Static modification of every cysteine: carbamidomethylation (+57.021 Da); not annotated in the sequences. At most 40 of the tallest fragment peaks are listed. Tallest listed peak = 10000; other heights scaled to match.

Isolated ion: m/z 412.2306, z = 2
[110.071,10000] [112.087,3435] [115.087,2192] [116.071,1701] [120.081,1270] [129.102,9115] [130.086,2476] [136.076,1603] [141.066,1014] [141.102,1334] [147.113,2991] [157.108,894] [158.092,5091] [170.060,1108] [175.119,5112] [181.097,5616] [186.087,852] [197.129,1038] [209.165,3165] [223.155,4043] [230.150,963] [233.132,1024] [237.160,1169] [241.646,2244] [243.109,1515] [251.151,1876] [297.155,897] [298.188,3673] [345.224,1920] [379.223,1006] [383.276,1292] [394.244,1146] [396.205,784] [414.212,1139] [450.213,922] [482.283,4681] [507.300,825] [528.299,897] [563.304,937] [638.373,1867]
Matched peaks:
110.071 → imm. H
112.087 → imm. R-NH3
157.108 → y1-H2O
158.092 → a2
175.119 → y1
186.087 → b2
233.132 → y4-NH3++
241.646 → y4++
243.109 → b3
345.224 → y3
482.283 → y4
638.373 → y6
Putative IDs:
  ANGVHGLR - 0.95
Monoisotopic mass: 822.4460 Da | Matched intensity: 41% | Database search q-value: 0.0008 | Protein match: 4-hydroxy-3-methylbut-2-en-1-yl diphosphate synthase (flavodoxin) (ispG, A0A857DG00) | Organism: Dehalobacter restrictus | Neutral mass: 822.447 Da | Cleavage: one end was not made by the enzyme | Order not shown by the fragments: A1-N2, G6-L7

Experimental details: The specimen is from Dehalobacter restrictus. Enzyme: trypsin. The instrument in this experiment was Orbitrap Exploris 480; ions were fragmented by HCD.